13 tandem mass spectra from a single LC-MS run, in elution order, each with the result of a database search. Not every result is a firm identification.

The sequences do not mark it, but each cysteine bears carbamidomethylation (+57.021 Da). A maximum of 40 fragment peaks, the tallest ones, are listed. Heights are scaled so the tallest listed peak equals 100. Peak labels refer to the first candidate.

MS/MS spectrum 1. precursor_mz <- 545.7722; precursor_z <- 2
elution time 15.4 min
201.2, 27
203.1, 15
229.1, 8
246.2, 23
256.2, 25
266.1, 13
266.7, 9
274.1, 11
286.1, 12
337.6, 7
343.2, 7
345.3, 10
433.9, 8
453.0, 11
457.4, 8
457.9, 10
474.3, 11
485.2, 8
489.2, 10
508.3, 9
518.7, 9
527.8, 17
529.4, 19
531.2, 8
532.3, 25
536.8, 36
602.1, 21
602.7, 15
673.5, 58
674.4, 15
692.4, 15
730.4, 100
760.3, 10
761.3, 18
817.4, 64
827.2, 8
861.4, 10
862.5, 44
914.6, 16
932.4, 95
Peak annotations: 345.3 (y3 +VVK); 474.3 (y4 +E); 673.5 (y6 +AQ); 337.6 (y6 2+); 730.4 (y7 +G); 817.4 (y8 +S); 932.4 (y9 +D); 274.1 (b3 +GTD); 489.2 (b6 +SGA); 457.9 (y9-H2O 2+); 256.2 (b3-H2O); 343.2 (b4-H2O); 827.2 (b9-H2O); 246.2 (y2 or a3); 536.8 (p-H2O 2+); 674.4 (y6 isotope)
Peptide call: GTDSGAQEVVK - 0.99
Calculated monoisotopic mass: 1089.5302 Da
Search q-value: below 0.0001

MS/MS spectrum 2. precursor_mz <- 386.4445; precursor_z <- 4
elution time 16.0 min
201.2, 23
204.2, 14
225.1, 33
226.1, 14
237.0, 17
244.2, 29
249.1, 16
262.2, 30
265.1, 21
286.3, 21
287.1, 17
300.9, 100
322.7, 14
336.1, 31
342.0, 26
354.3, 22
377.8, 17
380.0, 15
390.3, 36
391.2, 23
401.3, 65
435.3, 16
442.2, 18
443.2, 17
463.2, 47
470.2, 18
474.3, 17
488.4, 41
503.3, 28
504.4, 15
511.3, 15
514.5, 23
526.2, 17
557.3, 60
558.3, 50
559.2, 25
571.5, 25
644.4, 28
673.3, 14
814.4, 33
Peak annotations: 204.2 (y2 +GK); 470.2 (y4 +HE); 557.3 (y5 +S); 644.4 (y6 +S); 322.7 (y6 2+); 814.4 (y8 +GI); 526.2 (y10 2+ +HV); 249.1 (a2)
Peptide call: IYESHVGISSHEGK - 0.85
Calculated monoisotopic mass: 1541.7474 Da

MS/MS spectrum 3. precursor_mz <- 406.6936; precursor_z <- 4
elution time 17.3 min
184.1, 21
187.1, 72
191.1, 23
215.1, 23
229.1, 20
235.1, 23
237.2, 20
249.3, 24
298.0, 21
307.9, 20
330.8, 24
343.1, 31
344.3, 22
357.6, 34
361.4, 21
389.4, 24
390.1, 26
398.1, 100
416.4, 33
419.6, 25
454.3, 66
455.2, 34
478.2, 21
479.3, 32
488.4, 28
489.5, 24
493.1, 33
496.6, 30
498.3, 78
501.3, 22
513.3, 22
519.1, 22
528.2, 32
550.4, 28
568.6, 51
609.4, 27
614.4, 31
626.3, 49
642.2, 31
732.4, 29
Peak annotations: 454.3 (y4); 614.4 (y5 +C); 307.9 (y5 2+); 419.6 (y7 2+ +SH); 488.4 (y8 2+ +H); 568.6 (y9 2+ +C); 642.2 (y10 2+ +F)
Peptide call: INNFCHSHCPPIK - 0.99
Calculated monoisotopic mass: 1622.7446 Da
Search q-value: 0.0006

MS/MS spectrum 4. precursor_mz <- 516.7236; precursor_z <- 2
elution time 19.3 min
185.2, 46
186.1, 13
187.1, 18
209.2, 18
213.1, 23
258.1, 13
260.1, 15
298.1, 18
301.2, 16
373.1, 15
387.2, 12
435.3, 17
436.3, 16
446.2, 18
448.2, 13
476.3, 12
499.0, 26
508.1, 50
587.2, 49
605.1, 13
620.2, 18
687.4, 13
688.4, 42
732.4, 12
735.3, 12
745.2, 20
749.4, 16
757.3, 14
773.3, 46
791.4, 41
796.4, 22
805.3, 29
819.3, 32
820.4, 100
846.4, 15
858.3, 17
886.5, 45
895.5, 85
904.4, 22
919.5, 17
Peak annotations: 260.1 (y2 +LK); 446.2 (y3 +W); 735.3 (y5 +CE); 895.5 (y6 +C); 448.2 (y6 2+); 298.1 (b2 +HC); 587.2 (b4 +CE); 773.3 (b5 +W); 387.2 (b5 2+); 886.5 (b6 +L); 858.3 (a6); 508.1 (p-H2O 2+)
Peptide call: HCCEWLK - 0.95
Calculated monoisotopic mass: 1031.4317 Da
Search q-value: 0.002

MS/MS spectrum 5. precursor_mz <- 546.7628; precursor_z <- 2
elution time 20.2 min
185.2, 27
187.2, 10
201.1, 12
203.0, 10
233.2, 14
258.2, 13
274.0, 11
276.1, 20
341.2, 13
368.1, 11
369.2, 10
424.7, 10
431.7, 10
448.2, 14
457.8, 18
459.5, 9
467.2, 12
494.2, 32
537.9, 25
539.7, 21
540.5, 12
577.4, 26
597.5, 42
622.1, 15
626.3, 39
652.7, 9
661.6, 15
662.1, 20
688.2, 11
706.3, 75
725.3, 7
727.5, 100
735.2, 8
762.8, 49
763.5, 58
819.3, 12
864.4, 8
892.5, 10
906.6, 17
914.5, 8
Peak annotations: 276.1 (y2 +TR); 448.2 (y4 +TA); 577.4 (y5 +E); 706.3 (y6 +E); 819.3 (y7 +I); 187.2 (b2 +AD); 274.0 (b3 +S); 258.2 (y2-H2O); 537.9 (p-H2O 2+)
Peptide call: ADSIEETATR - 0.99
Calculated monoisotopic mass: 1091.5095 Da
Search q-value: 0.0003

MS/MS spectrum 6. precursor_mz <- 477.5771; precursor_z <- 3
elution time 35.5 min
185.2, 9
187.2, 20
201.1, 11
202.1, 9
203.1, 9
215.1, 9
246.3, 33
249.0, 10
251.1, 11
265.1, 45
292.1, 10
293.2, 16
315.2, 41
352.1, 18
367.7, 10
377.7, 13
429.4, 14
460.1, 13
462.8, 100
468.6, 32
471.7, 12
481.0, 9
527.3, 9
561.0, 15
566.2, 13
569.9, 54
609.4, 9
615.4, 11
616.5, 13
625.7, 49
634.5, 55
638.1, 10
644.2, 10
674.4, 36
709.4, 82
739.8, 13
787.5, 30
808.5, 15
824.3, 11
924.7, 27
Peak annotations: 315.2 (y3 +PAK); 674.4 (y6 +TEE); 787.5 (y7 +L); 924.7 (y8 +H); 462.8 (y8 2+); 569.9 (y10 2+ +TI); 634.5 (y11 2+ +E); 293.2 (b2 +YE); 561.0 (y10-H2O 2+); 265.1 (a2); 471.7 (p-H2O 3+)
Peptide call: YETIHLTEEPAK - 0.99
Calculated monoisotopic mass: 1429.7089 Da
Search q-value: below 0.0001

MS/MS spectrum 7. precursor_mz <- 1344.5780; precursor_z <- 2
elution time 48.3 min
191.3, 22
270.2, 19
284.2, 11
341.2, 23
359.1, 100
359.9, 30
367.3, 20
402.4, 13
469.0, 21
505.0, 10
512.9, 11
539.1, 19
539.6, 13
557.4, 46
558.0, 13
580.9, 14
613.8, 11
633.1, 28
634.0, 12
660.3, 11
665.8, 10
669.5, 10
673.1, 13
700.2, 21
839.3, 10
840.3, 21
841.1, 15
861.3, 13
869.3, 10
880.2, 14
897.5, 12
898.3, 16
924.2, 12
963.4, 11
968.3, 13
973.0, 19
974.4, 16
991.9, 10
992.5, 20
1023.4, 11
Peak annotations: 557.4 (y6); 840.3 (y9 +PGE); 897.5 (y10 +G); 963.4 (a10); 341.2 (y4-H2O or b4-H2O); 359.1 (y4 or b4)
Peptide call: ATDAPCCSGAPSTGTAGQTGPGEPTPATA - 0.60

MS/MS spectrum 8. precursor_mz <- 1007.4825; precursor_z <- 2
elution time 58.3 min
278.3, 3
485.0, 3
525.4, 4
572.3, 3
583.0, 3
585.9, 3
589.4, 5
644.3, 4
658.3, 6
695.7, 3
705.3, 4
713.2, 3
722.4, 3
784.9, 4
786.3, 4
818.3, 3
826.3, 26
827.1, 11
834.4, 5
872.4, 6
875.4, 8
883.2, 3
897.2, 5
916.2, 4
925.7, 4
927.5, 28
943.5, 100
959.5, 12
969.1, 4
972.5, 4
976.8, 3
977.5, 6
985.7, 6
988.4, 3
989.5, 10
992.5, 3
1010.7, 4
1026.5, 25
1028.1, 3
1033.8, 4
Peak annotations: 658.3 (y5); 826.3 (y7 +PA); 927.5 (y8 +T); 1026.5 (y9 +V); 705.3 (b7); 818.3 (b8 +L); 875.4 (b9 +G); 988.4 (b10 +I); 572.3 (b6-H2O)
Peptide call: SANTESDLGIVTPAPECPR - 0.90
Calculated monoisotopic mass: 2012.9473 Da
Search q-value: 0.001

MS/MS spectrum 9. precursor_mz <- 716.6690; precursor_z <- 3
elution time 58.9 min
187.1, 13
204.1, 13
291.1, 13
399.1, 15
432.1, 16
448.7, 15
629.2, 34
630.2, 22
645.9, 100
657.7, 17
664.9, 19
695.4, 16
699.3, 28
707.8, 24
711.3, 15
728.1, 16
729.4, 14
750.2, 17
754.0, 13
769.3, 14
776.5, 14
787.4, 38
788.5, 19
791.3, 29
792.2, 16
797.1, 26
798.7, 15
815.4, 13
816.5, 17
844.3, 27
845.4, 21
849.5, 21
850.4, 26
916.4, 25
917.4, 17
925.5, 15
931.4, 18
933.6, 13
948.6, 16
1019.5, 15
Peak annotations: 291.1 (y3 +GSK); 629.2 (y6 +PIQ); 787.4 (y8 +GT); 916.4 (y9 +E); 432.1 (b4); 791.3 (b7 +PDF); 788.5 (y8 isotope); 792.2 (b7 isotope); 917.4 (y9 isotope)
Peptide call: AAECPDFPVSSAEGTPIQGSK - 0.90
Calculated monoisotopic mass: 2146.9841 Da
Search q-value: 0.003

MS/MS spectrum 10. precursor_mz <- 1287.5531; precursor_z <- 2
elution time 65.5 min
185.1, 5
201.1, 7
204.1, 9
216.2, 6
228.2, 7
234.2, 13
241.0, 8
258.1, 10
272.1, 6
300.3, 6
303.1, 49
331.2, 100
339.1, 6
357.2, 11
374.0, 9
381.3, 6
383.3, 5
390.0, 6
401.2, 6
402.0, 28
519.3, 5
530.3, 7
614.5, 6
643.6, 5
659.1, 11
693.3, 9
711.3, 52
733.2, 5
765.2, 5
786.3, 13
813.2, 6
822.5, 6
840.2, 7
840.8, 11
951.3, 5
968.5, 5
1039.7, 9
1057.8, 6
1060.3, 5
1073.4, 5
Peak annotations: 234.2 (y2 +SK); 331.2 (y3 +P); 614.5 (y6 +SPV); 711.3 (y7 +P); 968.5 (y9 +QE); 1039.7 (y10 +A); 303.1 (b2 +[Acetyl]-ME); 402.0 (b3 +V); 530.3 (b4 +Q); 659.1 (b5 +E); 216.2 (y2-H2O); 693.3 (y7-H2O); 822.5 (y8-H2O); 786.3 (b7-NH3); 1060.3 (b9-H2O); 374.0 (a3)
Peptide call: [Acetyl]-MEVQESGCDPSESGAQEPSPVPSK - 0.90
Calculated monoisotopic mass: 2573.0898 Da
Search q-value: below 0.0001

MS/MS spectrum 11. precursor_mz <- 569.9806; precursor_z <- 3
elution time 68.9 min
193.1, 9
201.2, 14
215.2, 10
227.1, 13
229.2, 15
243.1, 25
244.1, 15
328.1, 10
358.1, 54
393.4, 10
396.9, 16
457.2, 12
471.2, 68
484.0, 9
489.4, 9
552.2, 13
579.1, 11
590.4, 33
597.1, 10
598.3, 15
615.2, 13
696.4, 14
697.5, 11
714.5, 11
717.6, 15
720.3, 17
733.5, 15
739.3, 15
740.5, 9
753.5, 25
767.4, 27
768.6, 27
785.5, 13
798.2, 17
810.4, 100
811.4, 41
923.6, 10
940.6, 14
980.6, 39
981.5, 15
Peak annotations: 489.4 (y4); 590.4 (y5 +T); 753.5 (y6 +Y); 810.4 (y7 +G); 923.6 (y8 +L); 980.6 (y9 +G); 328.1 (b3 +VNN); 615.2 (b6 +SSL); 785.5 (b8 +IG); 393.4 (b8 2+); 598.3 (b6-NH3); 767.4 (b8-H2O); 811.4 (y7 isotope); 981.5 (y9 isotope)
Peptide call: VNNSSLIGLGYTQTLK - 0.90
Calculated monoisotopic mass: 1706.9203 Da

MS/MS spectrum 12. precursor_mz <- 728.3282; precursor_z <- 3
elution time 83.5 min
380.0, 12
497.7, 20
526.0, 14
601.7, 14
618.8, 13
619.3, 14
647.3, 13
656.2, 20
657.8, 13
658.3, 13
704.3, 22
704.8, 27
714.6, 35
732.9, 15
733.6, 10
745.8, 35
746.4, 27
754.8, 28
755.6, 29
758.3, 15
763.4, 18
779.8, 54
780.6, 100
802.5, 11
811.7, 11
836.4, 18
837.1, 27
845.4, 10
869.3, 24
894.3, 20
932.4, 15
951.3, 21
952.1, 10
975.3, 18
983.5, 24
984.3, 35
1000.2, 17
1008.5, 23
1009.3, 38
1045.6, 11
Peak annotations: 658.3 (y6); 656.2 (y12 2+); 758.3 (b7); 763.4 (b14 2+)
Peptide call: EDLEGLTNSQGSYMPQGNSR - 0.90
Calculated monoisotopic mass: 2181.9597 Da
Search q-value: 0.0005

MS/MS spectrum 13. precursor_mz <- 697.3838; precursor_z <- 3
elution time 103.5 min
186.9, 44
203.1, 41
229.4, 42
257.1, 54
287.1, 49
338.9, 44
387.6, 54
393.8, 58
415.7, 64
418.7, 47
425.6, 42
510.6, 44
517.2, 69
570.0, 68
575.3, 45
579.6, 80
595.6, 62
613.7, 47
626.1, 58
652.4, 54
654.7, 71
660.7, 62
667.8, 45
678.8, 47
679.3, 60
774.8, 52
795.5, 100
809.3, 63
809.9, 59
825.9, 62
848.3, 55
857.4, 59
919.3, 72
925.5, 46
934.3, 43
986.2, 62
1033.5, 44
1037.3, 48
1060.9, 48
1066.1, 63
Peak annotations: 1033.5 (y9); 517.2 (y9 2+); 795.5 (y14 2+); 257.1 (a2)
Peptide call: KRTDAKNNEVSFSQIKPK - 0.90
Calculated monoisotopic mass: 2089.1280 Da
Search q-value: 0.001

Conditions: The sample comes from Mus musculus. The study asks which proteins the TP53 target E3 ubiquitin ligase RNF144B controls during suppression of transformation. Oncogene-expressing (E1A and HRas G12V) mouse embryonic fibroblasts carrying a control shRNA against Renilla luciferase or an shRNA against Rnf144b were compared by label-free steady-state proteomics in three biological replicates each. The digestion used trypsin. Spectra from Orbitrap Eclipse, fragmentation method HCD. Fragment tolerance: 0.5 m/z.